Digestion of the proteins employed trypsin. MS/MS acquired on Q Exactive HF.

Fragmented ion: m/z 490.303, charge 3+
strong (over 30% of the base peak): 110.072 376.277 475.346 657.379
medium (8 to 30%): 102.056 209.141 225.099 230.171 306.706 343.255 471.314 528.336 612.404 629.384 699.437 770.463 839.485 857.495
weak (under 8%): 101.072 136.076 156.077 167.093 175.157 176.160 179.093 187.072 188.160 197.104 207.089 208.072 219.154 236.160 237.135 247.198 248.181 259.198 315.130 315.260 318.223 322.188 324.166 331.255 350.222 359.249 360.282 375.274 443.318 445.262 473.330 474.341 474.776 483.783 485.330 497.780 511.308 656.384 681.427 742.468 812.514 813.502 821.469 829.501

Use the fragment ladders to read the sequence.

Since the precursor at m/z 490.303 has charge 3+, its neutral mass is 1467.887 Da.

y series (read from the C-terminus; start 19.018, water plus a proton):
y1 376.277: +357.259 = K(+229.16)
y2 475.346: +99.069 = V
y3 612.404: +137.058 = H
y4 699.437: +87.033 = S
y5 812.514: +113.077 = L/I
MH+ - last y ion: 656.38 = a stretch that the mass alone does not identify

b ions: N-terminus first, starting mass one proton (1.007):
b1 343.255: +342.248 = L/I with the terminal +229.16
b2 471.314: +128.059 = Q
b3 528.336: +57.022 = G
b4 657.379: +129.043 = E
b5 770.463: +113.084 = L/I
b6 857.495: +87.032 = S
The gap from the last b ion to the whole peptide (MH+, less water) is 593.39, which corresponds to a stretch that the mass alone does not identify

So the match is [TMT6plex]-LQGEISHVK[TMT6plex], and its mass works out to 1467.882 Da. Caveat: nothing in these steps tells L from I.

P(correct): 99%
Peak assignments: 376.28 y1 | 475.35 y2 | 612.40 y3 | 306.71 y3(2+) | 699.44 y4 | 350.22 y4(2+) | 812.51 y5 | 343.26 b1 | 471.31 b2 | 528.34 b3 | 657.38 b4 | 770.46 b5 | 857.50 b6 | 497.78 b7(2+) | 359.25 y1-NH3 | 681.43 y4-H2O | 511.31 b3-NH3 | 839.49 b6-H2O | 315.26 a1 | 443.32 a2 | 629.38 a4 | 742.47 a5 | 829.50 a6 | 187.07 internal GE | 197.10 internal SH-CO | 207.09 internal SH-H2O | 209.14 internal HV-CO | 225.10 internal SH | 237.14 internal HV | 315.13 internal QGE | 324.17 internal SHV | 101.07 Imm-Q | 102.06 Imm-E | 110.07 Imm-H | 230.17 tag ion